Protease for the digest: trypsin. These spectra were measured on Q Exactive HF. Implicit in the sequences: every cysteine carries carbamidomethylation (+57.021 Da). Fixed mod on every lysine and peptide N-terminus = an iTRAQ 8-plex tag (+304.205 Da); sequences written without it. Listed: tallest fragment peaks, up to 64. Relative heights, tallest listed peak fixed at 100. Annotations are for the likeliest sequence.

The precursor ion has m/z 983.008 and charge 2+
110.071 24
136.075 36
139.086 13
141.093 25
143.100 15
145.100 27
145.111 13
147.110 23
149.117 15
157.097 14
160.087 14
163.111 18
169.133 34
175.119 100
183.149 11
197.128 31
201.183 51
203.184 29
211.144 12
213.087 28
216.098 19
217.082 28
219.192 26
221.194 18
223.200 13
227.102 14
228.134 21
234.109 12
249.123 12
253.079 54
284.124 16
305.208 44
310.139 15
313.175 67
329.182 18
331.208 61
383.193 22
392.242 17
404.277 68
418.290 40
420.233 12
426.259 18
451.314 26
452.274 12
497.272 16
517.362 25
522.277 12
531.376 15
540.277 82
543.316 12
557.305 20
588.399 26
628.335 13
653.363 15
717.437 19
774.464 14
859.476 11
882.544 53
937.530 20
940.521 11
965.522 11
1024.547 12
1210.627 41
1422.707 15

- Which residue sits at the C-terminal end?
  Threonine, i.e. T.

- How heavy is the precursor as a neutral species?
  1964.001 Da. Working: subtract the proton mass 1.00728 from the m/z, then multiply by 2.

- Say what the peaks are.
  234.109 is y2; 543.316 is y5; 404.277 is b1; 517.362 is b2; 588.399 is b3; 717.437 is b4; 774.464 is b5; 937.530 is b6; 1024.547 is b7; 1210.627 is b9; 1422.707 is b11; 216.098 is y2-18; 217.082 is y2-17; 329.182 is y3-18; 284.124 is internal GEP; 310.139 is internal PDP; 136.075 is imm(Y)

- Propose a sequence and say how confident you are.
  VLAEGYSGEPDPVLNT - 0.99

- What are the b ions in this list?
  b1, b2, b3, b4, b5, b6, b7, b9 and b11.

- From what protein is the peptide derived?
  Tyrosine--tRNA ligase (C7M84_002630, A0A3R7MJV2), residues 915 to 930.